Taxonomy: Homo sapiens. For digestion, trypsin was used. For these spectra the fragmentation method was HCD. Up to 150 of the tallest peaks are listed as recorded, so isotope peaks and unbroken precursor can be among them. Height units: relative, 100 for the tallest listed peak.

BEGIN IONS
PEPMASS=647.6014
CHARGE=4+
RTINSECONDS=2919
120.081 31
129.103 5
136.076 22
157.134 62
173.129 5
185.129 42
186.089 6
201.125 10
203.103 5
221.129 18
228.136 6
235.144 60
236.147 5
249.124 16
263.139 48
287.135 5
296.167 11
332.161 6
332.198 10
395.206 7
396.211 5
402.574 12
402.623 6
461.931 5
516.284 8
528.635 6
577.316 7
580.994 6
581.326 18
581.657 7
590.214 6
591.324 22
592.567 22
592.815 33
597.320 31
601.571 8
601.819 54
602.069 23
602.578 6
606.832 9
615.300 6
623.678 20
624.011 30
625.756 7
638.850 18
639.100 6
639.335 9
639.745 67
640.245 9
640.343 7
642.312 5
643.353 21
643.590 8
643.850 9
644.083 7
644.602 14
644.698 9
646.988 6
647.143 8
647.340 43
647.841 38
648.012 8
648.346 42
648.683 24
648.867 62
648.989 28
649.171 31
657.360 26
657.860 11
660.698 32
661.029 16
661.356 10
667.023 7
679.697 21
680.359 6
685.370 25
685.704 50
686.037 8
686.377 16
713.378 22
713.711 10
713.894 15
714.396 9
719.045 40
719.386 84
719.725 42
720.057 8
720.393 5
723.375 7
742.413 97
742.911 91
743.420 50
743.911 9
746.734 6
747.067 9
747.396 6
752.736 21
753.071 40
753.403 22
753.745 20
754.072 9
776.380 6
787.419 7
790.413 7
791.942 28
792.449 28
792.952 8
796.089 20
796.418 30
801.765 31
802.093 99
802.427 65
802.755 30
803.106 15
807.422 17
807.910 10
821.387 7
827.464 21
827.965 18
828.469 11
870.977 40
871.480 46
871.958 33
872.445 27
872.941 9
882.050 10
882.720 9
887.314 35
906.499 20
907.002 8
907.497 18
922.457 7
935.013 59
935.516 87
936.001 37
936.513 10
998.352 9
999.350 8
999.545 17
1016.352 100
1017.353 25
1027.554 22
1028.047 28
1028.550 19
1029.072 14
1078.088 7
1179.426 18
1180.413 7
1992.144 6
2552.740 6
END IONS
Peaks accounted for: y10++ (606.832); y11++ +T (657.360); y12++ +L (713.894); y13++ +G (742.413); y14++ +V (791.942); y15++ +A (827.464); y16++ +S (870.977); y16+++ (580.994); y17++ +A (906.499); y18++ +G (935.013); y18+++ (623.678); y20++ +GQ (1027.554); y20+++ (685.370); y21++ +T (1078.088); y21+++ (719.045); y22+++ +T (752.736); y23+++ +F (801.765); y23++++ (601.571); b2+ +AI (185.129); b3+ +F (332.198); b6+ +TTG (591.324); b7+ +Q (719.386); b8+ +G (776.380); y4-NH3++ (221.129); y5-H2O+ (577.316); b5-H2O+ (516.284); a2+ (157.134); precursor-NH3++++ (643.353); internal AVG (228.136); internal TGQ (287.135); imm. F (120.081); imm. Y (136.076); y18+++ iso1 (624.011); y11++ iso1 (657.860); y20+++ iso1 (685.704); y20+++ iso2 (686.037); y20+++ iso3 (686.377); y12++ iso1 (714.396); b7+ iso1 (720.393); y13++ iso1 (742.911); y22+++ iso1 (753.071); y22+++ iso2 (753.403); y14++ iso1 (792.449); y14++ iso2 (792.952); y15++ iso1 (827.965); y15++ iso2 (828.469); y16++ iso1 (871.480); y17++ iso1 (907.002); y18++ iso1 (935.516); y20++ iso1 (1028.047); y20++ iso2 (1028.550)
Possible identities:
* AIFTTGQGASAVGLTAYVQRHPVSR	0.99
From protein: DNA replication licensing factor MCM2 (MCM2, P49736)
Measured neutral mass: 2586.376 Da